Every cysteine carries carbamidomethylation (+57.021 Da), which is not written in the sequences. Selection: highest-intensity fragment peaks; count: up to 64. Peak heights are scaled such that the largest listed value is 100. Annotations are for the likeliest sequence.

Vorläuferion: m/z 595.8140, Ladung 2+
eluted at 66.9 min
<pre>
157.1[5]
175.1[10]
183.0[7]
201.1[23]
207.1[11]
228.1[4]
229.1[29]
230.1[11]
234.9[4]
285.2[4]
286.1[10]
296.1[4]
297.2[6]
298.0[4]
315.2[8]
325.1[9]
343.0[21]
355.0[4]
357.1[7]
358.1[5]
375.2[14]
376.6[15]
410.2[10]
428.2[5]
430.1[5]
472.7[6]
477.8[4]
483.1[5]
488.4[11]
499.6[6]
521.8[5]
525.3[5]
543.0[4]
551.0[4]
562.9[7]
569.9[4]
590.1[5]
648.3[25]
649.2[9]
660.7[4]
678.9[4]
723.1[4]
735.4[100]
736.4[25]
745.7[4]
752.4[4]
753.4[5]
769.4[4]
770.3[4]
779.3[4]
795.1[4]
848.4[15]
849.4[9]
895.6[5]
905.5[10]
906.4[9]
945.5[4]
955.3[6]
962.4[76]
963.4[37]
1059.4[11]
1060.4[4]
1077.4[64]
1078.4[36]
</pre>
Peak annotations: y1 = 175.1, y3 = 375.2, y4 = 488.4, y5 = 648.3, y6 = 735.4, y7 = 848.4, y8 = 905.5, y9 = 962.4, y10 = 1077.4, b2 = 229.1, b3 = 286.1, b4 = 343.0, y1-H2O = 157.1, y3-H2O = 357.1, y9-NH3 = 945.5, y10-H2O = 1059.4, b4-H2O = 325.1, b6-H2O = 525.3, a2 = 201.1, a4 = 315.2, a5 = 428.2, y5 isotope = 649.2, y6 isotope = 736.4, y7 isotope = 849.4, y9 isotope = 963.4, y10 isotope = 1078.4
Best candidate: IDGGLSCLSLR
Match probability: 0.99
Alternative assignments: none
Elemental formula: C49H87N15O17S
Mass error: +0.8 ppm
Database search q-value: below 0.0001
Source protein: Amidinotransferase (HMPREF0389_01354, D6GTB6)
Protein positions: 245-255
Protein's organism: Filifactor alocis
Observed mass: 1189.613 Da

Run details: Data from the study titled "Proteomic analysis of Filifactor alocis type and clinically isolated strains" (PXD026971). In terms of species, the sample is from Filifactor alocis. Peptides were generated by digestion with trypsin. Acquisition: HCD on Orbitrap Fusion. Fragments were measured at unit resolution, so match them within 0.5 m/z.